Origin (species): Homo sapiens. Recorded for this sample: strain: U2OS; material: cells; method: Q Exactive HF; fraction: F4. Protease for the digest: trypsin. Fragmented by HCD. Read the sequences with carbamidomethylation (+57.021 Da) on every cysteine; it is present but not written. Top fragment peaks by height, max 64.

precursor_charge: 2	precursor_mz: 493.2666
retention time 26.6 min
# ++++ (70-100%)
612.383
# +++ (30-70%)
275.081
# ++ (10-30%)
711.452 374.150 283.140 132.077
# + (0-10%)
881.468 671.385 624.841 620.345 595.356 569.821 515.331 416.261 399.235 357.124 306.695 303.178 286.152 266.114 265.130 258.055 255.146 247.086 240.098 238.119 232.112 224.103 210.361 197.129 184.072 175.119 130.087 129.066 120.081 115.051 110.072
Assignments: 175.119: y1 +R, 303.178: y2 +Q, 416.261: y3 +I, 515.331: y4 +V, 612.383: y5 +P, 306.695: y5^2+, 711.452: y6 +V, 275.081: b2 +NC, 374.150: b3 +V, 286.152: y2-NH3, 399.235: y3-NH3, 595.356: y5-NH3, 258.055: b2-NH3, 357.124: b3-NH3, 247.086: a2, 197.129: int VP
Putative IDs: {"NCVPVIQR": "99%"}
Mods: only the fixed ones
Molecular formula: C41H72N14O12S
Matched intensity: 75%
Taxon: Homo sapiens
Order taken from the database: N1-C2